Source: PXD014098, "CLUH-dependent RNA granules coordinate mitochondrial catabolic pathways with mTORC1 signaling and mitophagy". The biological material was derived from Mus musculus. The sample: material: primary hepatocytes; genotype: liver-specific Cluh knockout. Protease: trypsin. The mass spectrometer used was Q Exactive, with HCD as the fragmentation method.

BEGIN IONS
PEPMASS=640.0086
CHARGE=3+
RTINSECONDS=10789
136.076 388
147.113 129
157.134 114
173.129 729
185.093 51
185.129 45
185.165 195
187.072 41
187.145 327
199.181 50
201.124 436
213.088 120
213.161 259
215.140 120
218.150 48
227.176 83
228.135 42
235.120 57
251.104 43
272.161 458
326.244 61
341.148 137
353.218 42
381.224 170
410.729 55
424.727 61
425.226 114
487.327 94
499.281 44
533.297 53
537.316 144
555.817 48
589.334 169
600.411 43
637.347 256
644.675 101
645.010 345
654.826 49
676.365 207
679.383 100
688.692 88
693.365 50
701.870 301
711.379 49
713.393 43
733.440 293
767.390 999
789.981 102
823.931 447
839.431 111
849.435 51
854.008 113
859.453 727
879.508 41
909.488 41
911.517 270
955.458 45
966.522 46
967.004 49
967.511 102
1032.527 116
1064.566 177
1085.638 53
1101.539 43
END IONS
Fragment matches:
- y8++, 499.281
- y9++, 555.817
- y10++, 637.347
- y11++, 701.870
- y14++, 859.453
- b2, 201.124
- b3, 272.161
- b13++, 767.390
- b14++, 823.931
- y11-NH3++, 693.365
- b9-H2O, 1032.527
- a2, 173.129
- internal LA-CO, 157.134
- internal LA, 185.129
- immonium Y, 136.076
Best candidate: SLAIMEYLEETRPIPR [99%]
Mods: none
Elemental formula: C85H140N22O26S
Backbone bonds with an ion: 8 of 15
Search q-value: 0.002
Protein match: Maleylacetoacetate isomerase (Gstz1, Q9WVL0)
Location: 72-87
Protein's organism: Mus musculus
Order taken from the database: S1-L2, I4-M5, E9-P13, P15-R16